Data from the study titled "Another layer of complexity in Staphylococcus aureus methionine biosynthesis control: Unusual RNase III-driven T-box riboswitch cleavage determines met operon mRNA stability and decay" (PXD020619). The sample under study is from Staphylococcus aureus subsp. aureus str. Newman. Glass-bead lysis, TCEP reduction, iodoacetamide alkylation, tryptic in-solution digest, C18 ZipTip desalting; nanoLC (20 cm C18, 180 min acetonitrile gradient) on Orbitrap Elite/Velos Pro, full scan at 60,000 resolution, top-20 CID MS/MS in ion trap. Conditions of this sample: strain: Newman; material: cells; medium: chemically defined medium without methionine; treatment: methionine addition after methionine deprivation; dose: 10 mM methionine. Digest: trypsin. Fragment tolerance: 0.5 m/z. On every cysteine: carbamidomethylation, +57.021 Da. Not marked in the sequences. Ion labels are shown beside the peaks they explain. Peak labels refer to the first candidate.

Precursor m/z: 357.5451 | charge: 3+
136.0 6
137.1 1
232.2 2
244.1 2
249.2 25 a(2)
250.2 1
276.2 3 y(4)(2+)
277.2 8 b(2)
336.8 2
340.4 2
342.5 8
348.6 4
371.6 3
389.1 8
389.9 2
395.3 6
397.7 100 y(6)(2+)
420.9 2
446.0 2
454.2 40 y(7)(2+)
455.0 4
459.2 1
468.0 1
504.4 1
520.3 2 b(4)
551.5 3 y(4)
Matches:
- YINEFLK[Label:13C(6)15N(2)]K[Label:13C(6)15N(2)] | 99%
PTMs: a heavy SILAC label on K7 and a heavy SILAC label on K8; Molecular formula: C39[13C]12H79N7[15N]4O13; Precursor error: -0.8 ppm; Intensity explained: 75%; Bonds covered: 3 of 7; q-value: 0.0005; Protein: Oligopeptidase F (NWMN_0870, A0A0H3KBV6); Position in protein: 552-559; Protein's organism: Staphylococcus aureus; Order taken from the database: N3-E4, F5-K8